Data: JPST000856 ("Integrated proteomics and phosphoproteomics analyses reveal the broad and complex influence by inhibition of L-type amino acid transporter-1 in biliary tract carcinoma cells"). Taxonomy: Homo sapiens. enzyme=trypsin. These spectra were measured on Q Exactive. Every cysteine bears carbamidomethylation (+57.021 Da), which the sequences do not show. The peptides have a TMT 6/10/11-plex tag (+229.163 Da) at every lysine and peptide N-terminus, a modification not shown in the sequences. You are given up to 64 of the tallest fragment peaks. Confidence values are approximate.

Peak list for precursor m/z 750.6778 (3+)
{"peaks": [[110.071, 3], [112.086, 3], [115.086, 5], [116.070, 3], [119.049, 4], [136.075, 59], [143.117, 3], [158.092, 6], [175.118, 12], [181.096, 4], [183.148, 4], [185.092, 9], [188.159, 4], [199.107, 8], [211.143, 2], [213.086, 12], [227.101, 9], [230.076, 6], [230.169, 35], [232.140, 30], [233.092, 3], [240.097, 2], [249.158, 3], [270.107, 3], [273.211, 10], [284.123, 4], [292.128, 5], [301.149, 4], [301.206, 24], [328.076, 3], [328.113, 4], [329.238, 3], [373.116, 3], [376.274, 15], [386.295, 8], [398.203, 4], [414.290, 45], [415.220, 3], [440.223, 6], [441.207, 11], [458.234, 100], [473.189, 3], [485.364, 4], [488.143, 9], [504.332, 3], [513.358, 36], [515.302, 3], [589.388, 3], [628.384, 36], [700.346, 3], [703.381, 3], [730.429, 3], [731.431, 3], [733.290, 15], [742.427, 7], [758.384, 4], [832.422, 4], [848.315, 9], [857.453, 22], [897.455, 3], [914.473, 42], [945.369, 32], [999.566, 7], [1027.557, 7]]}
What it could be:
  ALVDNDGLYDPDCDPEGR - 0.99
Formula: C91[13C]4H145N24[15N]O36S
Theoretical neutral mass: 2249.0109 Da
Error: +0.3 ppm
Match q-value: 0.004
Protein: Tumor-associated calcium signal transducer 2 (TACSTD2, P09758)
Protein's organism: Homo sapiens
Peak annotations: 112.086: immonium R-NH3 | 136.075: immonium Y | 158.092: y1-NH3 | 175.118: y1 | 181.096: y3^2 | 185.092: int(DP-CO) | 199.107: int(PE-CO) | 213.086: int(DP) | 227.101: int(PE) | 230.076: int(DN) | 230.169: intact tag | 232.140: y2 | 273.211: a1 | 284.123: int(PEG) | 301.206: b1 | 328.113: int(DPD) | 373.116: int(PDC) | 386.295: a2 | 414.290: b2 | 440.223: y4-H2O | 441.207: y4-NH3 | 458.234: y4 | 473.189: y8^2 | 485.364: a3 | 488.143: int(DPDC) | 513.358: b3 | 628.384: b4 | 733.290: y6 | 742.427: b5 | 848.315: y7 | 857.453: b6 | 897.455: b7-NH3 | 914.473: b7 | 945.369: y8 | 999.566: a8 | 1027.557: b8